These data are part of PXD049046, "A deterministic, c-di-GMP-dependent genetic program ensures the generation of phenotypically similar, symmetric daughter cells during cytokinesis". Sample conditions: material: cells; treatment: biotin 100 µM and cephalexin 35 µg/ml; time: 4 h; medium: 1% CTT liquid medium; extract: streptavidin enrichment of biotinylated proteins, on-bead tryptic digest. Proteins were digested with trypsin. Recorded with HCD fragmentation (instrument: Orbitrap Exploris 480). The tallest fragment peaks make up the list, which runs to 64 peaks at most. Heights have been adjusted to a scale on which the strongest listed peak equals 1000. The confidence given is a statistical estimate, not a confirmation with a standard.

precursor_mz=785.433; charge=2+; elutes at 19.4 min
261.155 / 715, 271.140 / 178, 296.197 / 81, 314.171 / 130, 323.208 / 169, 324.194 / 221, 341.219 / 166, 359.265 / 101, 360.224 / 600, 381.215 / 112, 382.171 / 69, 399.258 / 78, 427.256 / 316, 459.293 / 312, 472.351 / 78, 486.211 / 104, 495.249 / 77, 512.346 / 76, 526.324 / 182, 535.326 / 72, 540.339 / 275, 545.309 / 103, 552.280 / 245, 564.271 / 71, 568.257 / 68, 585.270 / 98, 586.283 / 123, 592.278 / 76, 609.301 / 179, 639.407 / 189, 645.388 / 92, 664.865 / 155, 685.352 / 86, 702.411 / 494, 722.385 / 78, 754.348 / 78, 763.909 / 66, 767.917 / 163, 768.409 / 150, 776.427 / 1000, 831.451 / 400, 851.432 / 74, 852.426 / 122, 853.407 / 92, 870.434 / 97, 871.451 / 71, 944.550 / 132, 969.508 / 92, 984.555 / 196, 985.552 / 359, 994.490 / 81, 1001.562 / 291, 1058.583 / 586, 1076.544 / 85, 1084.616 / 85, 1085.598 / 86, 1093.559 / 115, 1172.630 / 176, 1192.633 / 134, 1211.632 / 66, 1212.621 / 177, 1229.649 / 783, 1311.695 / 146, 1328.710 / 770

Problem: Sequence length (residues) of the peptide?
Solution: 16 residues.

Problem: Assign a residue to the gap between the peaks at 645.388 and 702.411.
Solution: For a gap of 57.023, the match is glycine (G), with residue mass 57.021.

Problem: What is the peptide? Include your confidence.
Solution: QIVGNGGLEGSVVVNK
Conf.: near certain
Alternatives: n/a

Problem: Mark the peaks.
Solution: y2 = 261.16 | int. VGN = 271.14 | b3-H2O = 323.21 | b3-NH3 = 324.19 | b3 = 341.22 | y3 = 360.22 | b4-NH3 = 381.22 | y4 = 459.29 | b5-NH3 = 495.25 | b6-NH3 = 552.28 | b7-NH3 = 609.30 | y6 = 645.39 | y14 2+ = 664.87 | y7 = 702.41 | b8-NH3 = 722.39 | precursor-H2O 2+ = 776.43 | y8 = 831.45 | b9-NH3 = 851.43 | y9 = 944.55 | y10-NH3 = 984.56 | b11-H2O = 994.49 | y10 = 1001.56 | y11 = 1058.58 | b12-H2O = 1093.56 | y12 = 1172.63 | b13-H2O = 1192.63 | y13-H2O = 1211.63 | y13-NH3 = 1212.62 | y13 = 1229.65 | y14-NH3 = 1311.70 | y14 = 1328.71

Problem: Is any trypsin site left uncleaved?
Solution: The peptide contains none.

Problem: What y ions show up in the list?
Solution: y2, y3, y4, y6, y7, y8, y9, y10, y11, y12, y13 and y14.